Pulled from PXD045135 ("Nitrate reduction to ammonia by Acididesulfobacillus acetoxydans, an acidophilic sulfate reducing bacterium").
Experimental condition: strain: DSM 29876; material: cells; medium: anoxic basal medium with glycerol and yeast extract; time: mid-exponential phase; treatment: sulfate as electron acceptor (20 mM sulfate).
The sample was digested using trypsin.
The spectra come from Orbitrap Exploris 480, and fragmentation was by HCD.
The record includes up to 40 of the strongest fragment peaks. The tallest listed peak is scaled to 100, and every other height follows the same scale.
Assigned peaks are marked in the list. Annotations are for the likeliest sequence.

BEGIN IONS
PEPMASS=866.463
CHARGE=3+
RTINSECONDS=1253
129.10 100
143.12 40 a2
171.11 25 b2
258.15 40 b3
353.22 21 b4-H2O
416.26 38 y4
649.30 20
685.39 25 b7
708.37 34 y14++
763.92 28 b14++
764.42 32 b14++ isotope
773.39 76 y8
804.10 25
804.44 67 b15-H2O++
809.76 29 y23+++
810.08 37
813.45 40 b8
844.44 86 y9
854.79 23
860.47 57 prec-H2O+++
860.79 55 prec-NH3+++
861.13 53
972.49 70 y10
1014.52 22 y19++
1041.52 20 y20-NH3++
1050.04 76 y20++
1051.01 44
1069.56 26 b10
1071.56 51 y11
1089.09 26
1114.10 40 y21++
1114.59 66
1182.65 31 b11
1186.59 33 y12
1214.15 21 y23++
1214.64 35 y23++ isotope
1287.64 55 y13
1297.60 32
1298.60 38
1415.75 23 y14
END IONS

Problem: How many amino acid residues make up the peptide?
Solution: 25 residues in total.

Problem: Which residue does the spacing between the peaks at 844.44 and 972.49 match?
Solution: The residue mass of glutamine (Q) is 128.06, which matches the gap of 128.05.

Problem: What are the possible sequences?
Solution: GISLKADQQQIKTDVQAGNADAVAR, 99%